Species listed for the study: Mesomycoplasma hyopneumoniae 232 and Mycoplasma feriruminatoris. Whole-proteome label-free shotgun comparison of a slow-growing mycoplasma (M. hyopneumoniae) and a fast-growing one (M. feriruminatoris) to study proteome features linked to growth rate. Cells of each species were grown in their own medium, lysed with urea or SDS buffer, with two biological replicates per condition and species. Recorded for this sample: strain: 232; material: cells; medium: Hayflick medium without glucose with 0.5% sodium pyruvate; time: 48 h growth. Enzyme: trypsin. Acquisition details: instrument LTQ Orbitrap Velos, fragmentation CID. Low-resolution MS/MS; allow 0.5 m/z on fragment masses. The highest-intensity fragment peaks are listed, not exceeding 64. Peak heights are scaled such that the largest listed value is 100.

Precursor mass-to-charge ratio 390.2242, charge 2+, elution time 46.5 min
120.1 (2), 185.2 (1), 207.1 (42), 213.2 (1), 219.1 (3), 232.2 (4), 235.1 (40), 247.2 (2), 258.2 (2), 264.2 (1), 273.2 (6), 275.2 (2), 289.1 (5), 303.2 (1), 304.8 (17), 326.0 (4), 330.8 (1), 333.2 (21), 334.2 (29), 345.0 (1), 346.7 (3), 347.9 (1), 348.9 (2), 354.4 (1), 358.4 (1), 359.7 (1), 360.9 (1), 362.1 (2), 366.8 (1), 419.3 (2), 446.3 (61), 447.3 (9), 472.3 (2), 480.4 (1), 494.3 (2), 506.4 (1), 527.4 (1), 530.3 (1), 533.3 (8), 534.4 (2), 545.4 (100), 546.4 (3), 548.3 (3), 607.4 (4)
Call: SFVITGR (confident)
Elemental formula: C35H58N10O10 | Precursor error: +0.1 ppm | Share of listed intensity explained: 81% | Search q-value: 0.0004 | Protein match: Protein translocase subunit SecF (secD, Q601R2) | Location: 291-297 | Protein's organism: Mesomycoplasma hyopneumoniae | Observed mass: 778.434 Da | Residues the ladder does not order: G6-R7
Annotation: 120.1: imm. F, 207.1: a2, 232.2: y2, 235.1: b2, 273.2: y5++, 333.2: y3, 334.2: b3, 346.7: y6++, 446.3: y4, 447.3: b4, 545.4: y5, 546.4: y5 isotope, 548.3: b5